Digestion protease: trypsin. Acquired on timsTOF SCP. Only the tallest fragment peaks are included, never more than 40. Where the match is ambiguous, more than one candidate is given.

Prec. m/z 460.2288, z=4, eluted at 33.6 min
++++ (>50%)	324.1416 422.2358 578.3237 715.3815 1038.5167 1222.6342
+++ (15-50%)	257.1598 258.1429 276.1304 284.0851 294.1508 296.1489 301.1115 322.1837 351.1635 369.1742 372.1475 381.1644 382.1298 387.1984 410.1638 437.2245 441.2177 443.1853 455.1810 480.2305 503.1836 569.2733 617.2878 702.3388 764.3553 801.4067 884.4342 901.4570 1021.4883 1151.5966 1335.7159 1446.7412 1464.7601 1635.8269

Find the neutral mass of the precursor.
1836.886 Da, i.e. (m/z − 1.00728) × 4.

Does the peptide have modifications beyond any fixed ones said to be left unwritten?
No modifications to list.

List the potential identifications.
MAGNELAIHWHGVFQK, 0.99

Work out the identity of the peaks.
y8 = 1038.52, y6 = 715.38, y10 = 1222.63, y5 = 578.32, y3 = 422.24, internal HW = 324.14, y7 = 901.46, y9 = 1151.60, internal AIH = 322.18, y2-NH3 = 258.14, y11 = 1335.72, internal GNE = 301.11, internal HW-CO = 296.15, b5 = 503.18, internal HGV = 294.15, y8-NH3 = 1021.49, internal HGVF = 441.22, y2-H2O = 257.16, internal WHGV = 480.23, y12 = 1464.76, y7-NH3 = 884.43, y12-H2O = 1446.74, internal AGNE = 372.15, internal WHG = 381.16, y14 = 1635.83, internal FQ = 276.13, internal IHW = 437.22

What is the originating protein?
Laccase BP76 (A0A0S3AND7), residues 130 to 145.

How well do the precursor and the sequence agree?
From the calculated m/z, 460.2346, an error of -12.6 ppm follows.